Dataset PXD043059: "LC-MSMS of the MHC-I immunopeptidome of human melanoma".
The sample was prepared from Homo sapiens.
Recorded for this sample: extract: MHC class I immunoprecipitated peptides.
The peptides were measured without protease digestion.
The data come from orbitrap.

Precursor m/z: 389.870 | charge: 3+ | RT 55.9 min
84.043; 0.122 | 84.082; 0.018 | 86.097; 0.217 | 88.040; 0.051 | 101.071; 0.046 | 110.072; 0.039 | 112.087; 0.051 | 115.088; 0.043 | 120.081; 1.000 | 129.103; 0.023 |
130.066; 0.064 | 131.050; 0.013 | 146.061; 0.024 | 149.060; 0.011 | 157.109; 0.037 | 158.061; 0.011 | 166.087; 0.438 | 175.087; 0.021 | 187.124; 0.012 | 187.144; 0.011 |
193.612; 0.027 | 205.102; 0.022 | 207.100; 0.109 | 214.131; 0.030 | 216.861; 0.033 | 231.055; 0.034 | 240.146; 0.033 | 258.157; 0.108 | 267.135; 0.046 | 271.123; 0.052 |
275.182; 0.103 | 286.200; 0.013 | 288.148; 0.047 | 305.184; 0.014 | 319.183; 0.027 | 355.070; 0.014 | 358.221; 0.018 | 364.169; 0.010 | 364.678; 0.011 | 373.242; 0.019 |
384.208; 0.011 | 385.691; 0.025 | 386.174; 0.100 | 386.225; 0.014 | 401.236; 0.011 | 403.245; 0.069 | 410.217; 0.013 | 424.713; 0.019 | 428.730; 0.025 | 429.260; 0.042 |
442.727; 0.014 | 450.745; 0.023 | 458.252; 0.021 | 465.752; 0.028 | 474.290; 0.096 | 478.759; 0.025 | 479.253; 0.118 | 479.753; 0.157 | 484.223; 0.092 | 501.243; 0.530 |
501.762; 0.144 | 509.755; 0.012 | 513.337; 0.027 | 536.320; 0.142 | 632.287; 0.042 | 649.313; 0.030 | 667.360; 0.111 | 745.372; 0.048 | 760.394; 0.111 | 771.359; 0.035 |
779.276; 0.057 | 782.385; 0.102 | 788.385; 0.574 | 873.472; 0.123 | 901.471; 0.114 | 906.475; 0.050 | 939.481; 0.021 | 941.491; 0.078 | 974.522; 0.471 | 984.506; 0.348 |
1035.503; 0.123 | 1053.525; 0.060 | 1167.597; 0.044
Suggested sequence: RTQDMRLTF
P(correct): 0.99
Alternatives: nothing close
Elemental formula: C49H82N16O15S | Calculated mass: 1166.5866 Da | Explained intensity: 62% | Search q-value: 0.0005 | Species: Homo sapiens | Precursor neutral mass: 1166.588 Da
Annotated peaks:
ion	m/z
immonium L/I	86.097
immonium D	88.040
immonium Q	101.071
immonium R-NH3	112.087
immonium F	120.081
y1	166.087
b3++	193.612
b2-H2O	240.146
b2	258.157
y2	267.135
MR internal	288.148
a3	358.221
b6-H2O++	385.691
MRL internal	401.236
b7-NH3++	442.727
b4	501.243
b8++	501.762
y4	536.320
b5	632.287
y5	667.360
a6	760.394
b6-NH3	771.359
y6	782.385
b6	788.385
a7	873.472
b7	901.471
b8-H2O	984.506
parent	1167.597